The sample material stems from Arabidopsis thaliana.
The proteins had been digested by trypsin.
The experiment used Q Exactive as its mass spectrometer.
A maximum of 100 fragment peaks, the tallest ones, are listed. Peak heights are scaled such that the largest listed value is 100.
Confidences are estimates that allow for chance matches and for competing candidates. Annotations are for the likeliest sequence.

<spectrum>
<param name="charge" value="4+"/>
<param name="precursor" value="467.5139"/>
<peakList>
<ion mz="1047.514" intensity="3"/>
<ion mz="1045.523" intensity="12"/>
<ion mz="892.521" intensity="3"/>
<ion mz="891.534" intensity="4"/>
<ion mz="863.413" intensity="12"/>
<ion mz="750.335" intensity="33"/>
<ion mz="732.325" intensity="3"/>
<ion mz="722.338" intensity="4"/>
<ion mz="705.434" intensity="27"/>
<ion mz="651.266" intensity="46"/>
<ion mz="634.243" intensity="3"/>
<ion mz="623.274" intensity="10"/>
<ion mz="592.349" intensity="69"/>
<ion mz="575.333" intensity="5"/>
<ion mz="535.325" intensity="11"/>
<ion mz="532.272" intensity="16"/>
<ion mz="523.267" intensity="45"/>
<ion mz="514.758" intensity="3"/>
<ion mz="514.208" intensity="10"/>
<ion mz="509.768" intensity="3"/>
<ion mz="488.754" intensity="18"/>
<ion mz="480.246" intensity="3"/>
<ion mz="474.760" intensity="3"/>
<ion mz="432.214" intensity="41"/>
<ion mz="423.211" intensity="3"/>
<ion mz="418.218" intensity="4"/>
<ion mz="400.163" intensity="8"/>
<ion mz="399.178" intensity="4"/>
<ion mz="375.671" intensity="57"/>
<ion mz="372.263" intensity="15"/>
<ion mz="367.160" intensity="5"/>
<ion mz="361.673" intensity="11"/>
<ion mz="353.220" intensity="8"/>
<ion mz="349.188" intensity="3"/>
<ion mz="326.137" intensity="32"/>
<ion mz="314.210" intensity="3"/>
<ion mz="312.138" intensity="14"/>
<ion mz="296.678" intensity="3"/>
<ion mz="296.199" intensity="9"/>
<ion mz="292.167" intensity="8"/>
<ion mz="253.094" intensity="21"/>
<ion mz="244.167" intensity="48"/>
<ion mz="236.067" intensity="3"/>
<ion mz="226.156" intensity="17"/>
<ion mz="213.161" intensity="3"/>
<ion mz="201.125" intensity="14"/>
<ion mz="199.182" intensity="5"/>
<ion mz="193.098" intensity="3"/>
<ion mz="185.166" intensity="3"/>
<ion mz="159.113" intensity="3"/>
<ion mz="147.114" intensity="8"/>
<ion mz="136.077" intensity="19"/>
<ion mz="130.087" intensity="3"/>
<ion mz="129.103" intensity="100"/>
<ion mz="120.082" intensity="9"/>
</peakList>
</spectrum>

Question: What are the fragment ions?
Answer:
ion	m/z
y1+ +K	147.114
y2+ +P	244.167
y3+ +K	372.263
y4+ +Y	535.325
y5+ +G	592.349
y5++	296.678
y6+ +L	705.434
y6++	353.220
y8+ +SV	891.534
b2+ +DH	253.094
b3+ +F	400.163
b4+ +N	514.208
b5+ +H	651.266
b5++	326.137
b6+ +V	750.335
b6++	375.671
b7+ +I	863.413
b7++	432.214
b8++ +L	488.754
b9++ +S	532.272
y1-H2O+	129.103
y1-NH3+	130.087
y2-H2O+	226.156
b5-NH3+	634.243
b6-H2O+	732.325
b6-NH3++	367.160
b7-H2O++	423.211
b8-NH3++	480.246
b9-H2O+	1045.523
b9-H2O++	523.267
a5+	623.274
a6+	722.338
internal VI-CO	185.166
internal LS	201.125
internal VI	213.161
internal YK	292.167
internal ILS-H2O	296.199
internal ILS	314.210
internal GYK	349.188
internal HFN	399.178
Imm-F	120.082
Imm-Y	136.077

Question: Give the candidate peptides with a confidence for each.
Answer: DHFNHVILSVLGYKPK (confidence 99%)

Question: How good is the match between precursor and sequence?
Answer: The expected m/z is 467.5111, making the error +6.0 ppm.

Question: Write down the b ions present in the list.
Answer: b2, b3, b4, b5, b6, b7, b8 and b9.

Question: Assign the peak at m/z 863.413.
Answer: The ion at m/z 863.413 is b7+, corresponding to the first 7 residues (DHFNHVI), charge 1+.